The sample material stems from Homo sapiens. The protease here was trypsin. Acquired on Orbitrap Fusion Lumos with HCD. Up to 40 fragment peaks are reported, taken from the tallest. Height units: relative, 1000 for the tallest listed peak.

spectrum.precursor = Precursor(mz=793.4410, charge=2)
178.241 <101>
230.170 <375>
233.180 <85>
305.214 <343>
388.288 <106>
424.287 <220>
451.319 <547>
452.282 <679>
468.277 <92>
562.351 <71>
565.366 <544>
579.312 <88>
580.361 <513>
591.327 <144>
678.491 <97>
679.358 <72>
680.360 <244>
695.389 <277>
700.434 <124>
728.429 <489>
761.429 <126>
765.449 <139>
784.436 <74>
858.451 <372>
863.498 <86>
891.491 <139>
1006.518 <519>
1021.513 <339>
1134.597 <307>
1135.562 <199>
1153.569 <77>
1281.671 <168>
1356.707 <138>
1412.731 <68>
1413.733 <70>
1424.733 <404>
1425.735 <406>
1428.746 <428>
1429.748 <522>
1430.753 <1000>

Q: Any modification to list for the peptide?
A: Yes, record a TMTpro tag on the N-terminus and a TMTpro tag on K7.

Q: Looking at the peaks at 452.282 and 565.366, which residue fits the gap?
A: The gap equals 113.084 and corresponds to leucine or isoleucine (L/I), which has a residue mass of 113.084.

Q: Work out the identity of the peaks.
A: 451.319 y1 +K[+304.2071] | 580.361 y2 +E | 695.389 y3 +D | 858.451 y4 +Y | 1021.513 y5 +Y | 1134.597 y6 +L | 452.282 b1 +[+304.2071]-F | 565.366 b2 +L | 728.429 b3 +Y | 891.491 b4 +Y | 1006.518 b5 +D | 1135.562 b6 +E | 562.351 y2-H2O | 424.287 a1 | 700.434 a3 | 863.498 a4 | 784.436 precursor-H2O(2+) | 305.214 intact tag

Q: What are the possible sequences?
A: [+304.2071]-FLYYDEK[+304.2071]
Probability correct: 99%

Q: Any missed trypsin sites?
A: None.

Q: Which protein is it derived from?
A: Hypoxia-inducible factor 1-alpha inhibitor (HIF1AN, Q9NWT6), residues 100 to 106.